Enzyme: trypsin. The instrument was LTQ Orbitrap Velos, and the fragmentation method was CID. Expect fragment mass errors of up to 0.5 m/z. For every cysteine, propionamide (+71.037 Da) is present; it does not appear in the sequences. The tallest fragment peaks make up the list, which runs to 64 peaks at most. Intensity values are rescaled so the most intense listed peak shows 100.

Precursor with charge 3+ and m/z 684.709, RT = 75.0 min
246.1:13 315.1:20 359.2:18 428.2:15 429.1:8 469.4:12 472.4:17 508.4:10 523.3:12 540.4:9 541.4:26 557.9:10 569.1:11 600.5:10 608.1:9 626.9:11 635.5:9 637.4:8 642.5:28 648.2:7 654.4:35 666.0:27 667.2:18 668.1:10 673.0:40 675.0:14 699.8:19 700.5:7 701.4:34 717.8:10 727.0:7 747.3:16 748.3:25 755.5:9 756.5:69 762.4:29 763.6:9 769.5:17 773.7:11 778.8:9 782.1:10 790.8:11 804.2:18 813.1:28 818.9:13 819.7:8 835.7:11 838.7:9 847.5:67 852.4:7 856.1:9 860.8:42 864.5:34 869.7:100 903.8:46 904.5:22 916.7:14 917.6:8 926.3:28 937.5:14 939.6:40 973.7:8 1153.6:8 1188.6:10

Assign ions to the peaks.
{"y2 +AR": 246.1, "y3 +I": 359.2, "y4 +L": 472.4, "y5 +Q": 600.5, "y6 +T": 701.4, "y7 +Y": 864.5, "y9^2+ +SQ": 540.4, "y10^2+ +G": 569.1, "y11^2+ +F": 642.5, "y12^2+ +D": 699.8, "y13^2+ +L": 756.5, "y14^2+ +I": 813.1, "y15^2+ +L": 869.7, "y16^2+ +I": 926.3, "b3 +NSI": 315.1, "b4 +L": 428.2, "b5 +I": 541.4, "b6 +L": 654.4, "b7 +D": 769.5, "b9 +FG": 973.7, "b11 +SQ": 1188.6, "b13^2+ +YT": 727.0, "b15^2+ +QL": 847.5, "b16^2+ +I": 903.8, "b17^2+ +A": 939.6, "b5-H2O": 523.3, "b6-NH3": 637.4, "b13-H2O^2+": 717.8, "b14-H2O^2+": 782.1, "b15-H2O^2+": 838.7}

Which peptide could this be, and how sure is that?
  NSILILDFGSQYTQLIAR (confidence 99%)

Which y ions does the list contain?
y2, y3, y4, y5, y6, y7, y9, y10, y11, y12, y13, y14, y15 and y16.

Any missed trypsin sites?
No missed cleavages.

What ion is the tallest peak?
The peak at m/z 869.7 comes from y15^2+, that is, the last 15 residues (LILDFGSQYTQLIAR), charge 2+.

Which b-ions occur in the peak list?
b3, b4, b5, b6, b7, b9, b11, b13, b15, b16 and b17.